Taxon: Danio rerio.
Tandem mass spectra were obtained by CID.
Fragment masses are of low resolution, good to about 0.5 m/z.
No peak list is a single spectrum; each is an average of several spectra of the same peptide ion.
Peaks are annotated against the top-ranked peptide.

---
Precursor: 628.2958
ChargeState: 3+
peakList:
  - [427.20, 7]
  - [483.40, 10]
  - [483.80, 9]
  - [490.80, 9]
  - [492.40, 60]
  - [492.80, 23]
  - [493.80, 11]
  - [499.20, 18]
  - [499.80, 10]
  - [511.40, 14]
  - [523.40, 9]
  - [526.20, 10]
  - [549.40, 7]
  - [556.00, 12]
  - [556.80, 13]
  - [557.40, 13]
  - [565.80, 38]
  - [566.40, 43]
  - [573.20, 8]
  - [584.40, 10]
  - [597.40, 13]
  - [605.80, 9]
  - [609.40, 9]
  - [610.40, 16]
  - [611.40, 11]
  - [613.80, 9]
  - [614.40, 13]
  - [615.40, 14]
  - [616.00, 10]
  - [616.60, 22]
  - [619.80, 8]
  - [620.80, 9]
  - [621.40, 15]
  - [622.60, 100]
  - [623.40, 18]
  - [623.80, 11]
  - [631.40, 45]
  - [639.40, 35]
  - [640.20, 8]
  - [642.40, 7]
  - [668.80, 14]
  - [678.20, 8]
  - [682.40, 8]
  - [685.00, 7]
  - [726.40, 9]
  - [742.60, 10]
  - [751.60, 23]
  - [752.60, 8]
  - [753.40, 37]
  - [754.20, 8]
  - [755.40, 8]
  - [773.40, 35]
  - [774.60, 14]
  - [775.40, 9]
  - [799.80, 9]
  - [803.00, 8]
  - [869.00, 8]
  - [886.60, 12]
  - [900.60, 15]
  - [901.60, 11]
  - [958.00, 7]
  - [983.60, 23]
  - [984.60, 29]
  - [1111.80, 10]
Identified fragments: 492.40 -> y8^2 or b4; 556.00 -> b10^2 or y14^3; 565.80 -> y9^2; 621.40 -> b5-18; 622.60 -> precursor-18^3; 639.40 -> b5; 753.40 -> b7; 773.40 -> y6; 774.60 -> y6+i; 886.60 -> y7; 983.60 -> y8
Putative peptide: FASWFGGM(ox)PLVHSQM(ox)R
Reliability: 0.90
Alternatives: none close
Mods: oxidation on M8 and oxidation on M15
Calculated monoisotopic mass: 1881.8654 Da
Bond coverage: 5 of 15
Source protein: Exostosin-1b (ext1b, Q5IGR7)
Residues: 703-718
Organism: Danio rerio
Order taken from the database: F1-F5, V11-R16